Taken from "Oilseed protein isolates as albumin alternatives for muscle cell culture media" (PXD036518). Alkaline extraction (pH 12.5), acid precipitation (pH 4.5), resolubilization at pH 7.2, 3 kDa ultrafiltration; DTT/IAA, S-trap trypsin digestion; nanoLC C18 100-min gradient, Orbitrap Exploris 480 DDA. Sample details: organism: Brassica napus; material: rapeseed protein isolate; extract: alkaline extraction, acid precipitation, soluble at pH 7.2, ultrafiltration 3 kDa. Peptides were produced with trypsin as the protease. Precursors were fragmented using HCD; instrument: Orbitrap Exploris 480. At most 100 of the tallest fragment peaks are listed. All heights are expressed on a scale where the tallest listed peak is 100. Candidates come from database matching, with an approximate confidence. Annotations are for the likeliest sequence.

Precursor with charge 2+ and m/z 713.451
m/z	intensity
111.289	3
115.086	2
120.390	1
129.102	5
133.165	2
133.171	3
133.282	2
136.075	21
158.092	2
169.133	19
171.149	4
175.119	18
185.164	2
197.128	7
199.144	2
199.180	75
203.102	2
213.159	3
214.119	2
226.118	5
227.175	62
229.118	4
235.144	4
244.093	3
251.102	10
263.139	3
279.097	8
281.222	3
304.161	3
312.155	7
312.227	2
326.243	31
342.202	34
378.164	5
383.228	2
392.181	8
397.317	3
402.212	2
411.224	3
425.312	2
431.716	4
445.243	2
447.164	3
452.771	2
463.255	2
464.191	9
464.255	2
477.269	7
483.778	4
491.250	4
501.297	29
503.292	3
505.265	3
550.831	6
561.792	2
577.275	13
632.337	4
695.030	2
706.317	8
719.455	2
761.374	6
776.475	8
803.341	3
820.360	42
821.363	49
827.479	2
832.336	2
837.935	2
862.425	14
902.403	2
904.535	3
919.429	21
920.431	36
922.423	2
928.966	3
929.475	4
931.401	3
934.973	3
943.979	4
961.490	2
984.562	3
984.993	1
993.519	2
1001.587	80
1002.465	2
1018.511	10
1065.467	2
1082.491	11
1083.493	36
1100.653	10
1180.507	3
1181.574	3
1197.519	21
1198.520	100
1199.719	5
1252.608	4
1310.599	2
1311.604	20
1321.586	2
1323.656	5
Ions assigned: y1+ +R 175.12, y6+ 719.46, y7+ +G 776.48, y8+ +Q 904.54, y8++ 452.77, y9+ +P 1001.59, y9++ 501.30, y10+ +V 1100.65, y10++ 550.83, y11+ +V 1199.72, b2+ +LL 227.18, b3+ +V 326.24, b4+ +V 425.31, y1-NH3+ 158.09, y9-NH3+ 984.56, a2+ 199.18, a4+ 397.32, int. LVV 312.23
Putative IDs:
1) LLVVPQGFAVVKR [99%]
Molecular formula: C68H116N18O15; Bond coverage: 7 of 12; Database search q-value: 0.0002; Order taken from the database: F8-K12